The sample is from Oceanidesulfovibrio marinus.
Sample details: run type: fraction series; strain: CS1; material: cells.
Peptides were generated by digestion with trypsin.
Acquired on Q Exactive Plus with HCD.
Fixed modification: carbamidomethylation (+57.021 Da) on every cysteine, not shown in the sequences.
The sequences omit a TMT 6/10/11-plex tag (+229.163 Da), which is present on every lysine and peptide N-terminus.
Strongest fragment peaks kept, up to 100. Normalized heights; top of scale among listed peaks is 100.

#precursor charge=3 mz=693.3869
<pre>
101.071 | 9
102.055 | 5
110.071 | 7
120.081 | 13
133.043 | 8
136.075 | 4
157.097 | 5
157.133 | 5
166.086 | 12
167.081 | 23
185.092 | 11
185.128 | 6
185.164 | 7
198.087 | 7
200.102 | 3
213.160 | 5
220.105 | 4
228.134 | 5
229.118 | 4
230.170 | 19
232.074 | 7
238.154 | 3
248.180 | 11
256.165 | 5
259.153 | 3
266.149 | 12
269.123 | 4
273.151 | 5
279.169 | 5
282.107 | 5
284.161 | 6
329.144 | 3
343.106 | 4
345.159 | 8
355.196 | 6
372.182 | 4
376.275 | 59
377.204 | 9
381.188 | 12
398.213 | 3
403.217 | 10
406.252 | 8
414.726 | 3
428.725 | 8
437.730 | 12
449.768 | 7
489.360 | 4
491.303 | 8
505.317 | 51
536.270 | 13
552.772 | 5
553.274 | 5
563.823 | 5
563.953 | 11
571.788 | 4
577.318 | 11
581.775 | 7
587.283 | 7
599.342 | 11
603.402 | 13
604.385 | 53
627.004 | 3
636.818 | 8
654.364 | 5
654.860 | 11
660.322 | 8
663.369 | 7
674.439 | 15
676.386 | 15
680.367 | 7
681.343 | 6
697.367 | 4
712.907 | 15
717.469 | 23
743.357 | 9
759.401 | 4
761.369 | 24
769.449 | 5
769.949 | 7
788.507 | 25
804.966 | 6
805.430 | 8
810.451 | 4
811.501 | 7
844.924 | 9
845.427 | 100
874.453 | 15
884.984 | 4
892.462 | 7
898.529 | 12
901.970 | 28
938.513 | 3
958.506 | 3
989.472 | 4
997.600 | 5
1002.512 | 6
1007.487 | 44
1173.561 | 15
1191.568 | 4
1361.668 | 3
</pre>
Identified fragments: 376.275 y1 +K; 505.317 y2 +E; 604.385 y3 +V; 717.469 y4 +I; 788.507 y5 +A; 577.318 b3 +FAE; 676.386 b4 +V; 805.430 b5 +E; 892.462 b6 +S; 1007.487 b7 +D; 1191.568 b9 +PS; 1361.668 b11 +VA; 874.453 b6-H2O; 989.472 b7-H2O; 1173.561 b9-H2O; 266.149 internal PSV-H2O; 284.161 internal PSV; 355.196 internal PSVA; 102.055 imm(E); 120.081 imm(F); 230.170 tag ion
What it could be:
* FAEVESDPSVAIVEK (99%)
Modified residues: only the fixed ones | Chemical formula: C88[13C]8H154N18[15N]2O30 | Share of listed intensity explained: 37% | Neutral mass: 2077.139 Da | Residues the ladder does not order: F1-E3, P8-S9
Further peaks fit a co-eluting peptide: M(+15.99)PADTLQCALVQAEVSHANIK, 4+, precursor 693.37. Ions: 489.360 y2; 603.402 y3; 660.322 b4; 674.439 y4; 761.369 b5; 811.501 y5; 898.529 y6; 997.600 y7; 1002.512 b7